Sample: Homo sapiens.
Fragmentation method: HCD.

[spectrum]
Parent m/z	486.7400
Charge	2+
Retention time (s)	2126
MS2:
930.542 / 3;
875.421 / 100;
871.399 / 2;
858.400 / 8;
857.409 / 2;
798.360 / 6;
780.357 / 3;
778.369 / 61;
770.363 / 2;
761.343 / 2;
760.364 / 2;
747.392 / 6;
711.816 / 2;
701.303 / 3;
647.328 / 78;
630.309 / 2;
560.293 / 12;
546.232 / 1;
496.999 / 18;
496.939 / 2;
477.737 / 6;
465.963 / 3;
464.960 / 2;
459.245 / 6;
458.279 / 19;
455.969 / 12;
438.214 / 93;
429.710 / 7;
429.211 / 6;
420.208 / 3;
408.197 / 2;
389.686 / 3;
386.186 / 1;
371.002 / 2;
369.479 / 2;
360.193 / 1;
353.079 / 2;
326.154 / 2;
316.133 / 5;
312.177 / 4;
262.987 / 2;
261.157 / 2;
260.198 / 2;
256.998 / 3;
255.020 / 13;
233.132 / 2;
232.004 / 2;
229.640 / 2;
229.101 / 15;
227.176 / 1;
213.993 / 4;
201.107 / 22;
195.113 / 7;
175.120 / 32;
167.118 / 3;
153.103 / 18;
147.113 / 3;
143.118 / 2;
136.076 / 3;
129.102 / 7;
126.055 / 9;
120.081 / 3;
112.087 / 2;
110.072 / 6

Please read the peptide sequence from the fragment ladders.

The precursor at m/z 486.7400 with charge 2+ has a neutral mass of 971.465 Da.

y series, read from the C-terminus, starting from water plus a proton (19.018):
y1 175.120: +156.102 = R
y2 312.177: +137.057 = H
y3 459.245: +147.068 = F
y4 560.293: +101.048 = T
y5 647.328: +87.035 = S
y6 778.369: +131.041 = M
y7 875.421: +97.052 = P
Step from the last y ion to MH+: 97.05 = P

Stepping through the b ions from the N-terminus, beginning from a proton (1.007):
b2 195.113: +194.106 = maybe P + P
b3 326.154: +131.041 = M
b 798.360: +472.206 = an unassigned stretch
Final b -> MH+ less water: 156.10 = R

The spectrum matches PPMSTFHR, whose calculated mass is 971.465 Da.

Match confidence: high, 99%
What each peak is: H immonium at 110.07, R-NH3 immonium at 112.09, F immonium at 120.08, a2 at 167.12, y1 at 175.12, b2 at 195.11, int PM-CO at 201.11, int PM at 229.10, y2 at 312.18, int PMS at 316.13, b3 at 326.15, int TFH at 386.19, y6++ at 389.69, y7-H2O++ at 429.21, y7++ at 438.21, y3 at 459.25, p-H2O++ at 477.74, y4 at 560.29, y5 at 647.33, y6-H2O at 760.36, y6-NH3 at 761.34, a7 at 770.36, y6 at 778.37, b7-H2O at 780.36, b7 at 798.36, y7-H2O at 857.41, y7-NH3 at 858.40, y7 at 875.42